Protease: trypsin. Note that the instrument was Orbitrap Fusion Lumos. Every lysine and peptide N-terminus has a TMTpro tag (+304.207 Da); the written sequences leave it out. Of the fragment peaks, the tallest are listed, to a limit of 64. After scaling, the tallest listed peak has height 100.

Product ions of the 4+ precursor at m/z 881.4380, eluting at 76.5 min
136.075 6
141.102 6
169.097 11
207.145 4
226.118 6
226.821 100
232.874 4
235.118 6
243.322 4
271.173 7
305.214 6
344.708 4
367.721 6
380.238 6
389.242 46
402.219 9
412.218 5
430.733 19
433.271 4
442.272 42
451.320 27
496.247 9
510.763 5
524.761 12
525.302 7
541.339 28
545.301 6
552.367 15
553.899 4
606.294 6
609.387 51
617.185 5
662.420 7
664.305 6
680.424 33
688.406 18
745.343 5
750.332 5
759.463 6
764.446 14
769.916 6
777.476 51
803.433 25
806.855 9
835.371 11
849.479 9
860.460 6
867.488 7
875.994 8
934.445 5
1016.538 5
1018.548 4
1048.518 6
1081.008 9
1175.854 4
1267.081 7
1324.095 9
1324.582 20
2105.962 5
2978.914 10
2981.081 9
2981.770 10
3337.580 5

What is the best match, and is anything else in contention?
HVFN(deam)GMGYDGDNISPHLAWDDVPAGTK, probability 0.99

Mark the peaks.
imm(Y) 136.075, int. PA-CO 141.102, int. PA 169.097, int. PAG 226.118, int. PH 235.118, b2²⁺ 271.173, intact tag 305.214, b3²⁺ 344.708, y5-H2O²⁺ 380.238, y5²⁺ 389.242, b4²⁺ 402.219, int. NISP 412.218, b5²⁺ 430.733, b1 442.272, y1 451.320, b6²⁺ 496.247, b7²⁺ 524.761, b2 541.339, y2 552.367, b8²⁺ 606.294, y3 609.387, y4-H2O 662.420, y4 680.424, b3 688.406, y5-H2O 759.463, y5 777.476, b4 803.433, b12²⁺ 806.855, b5 860.460, b7 1048.518, b21²⁺ 1324.095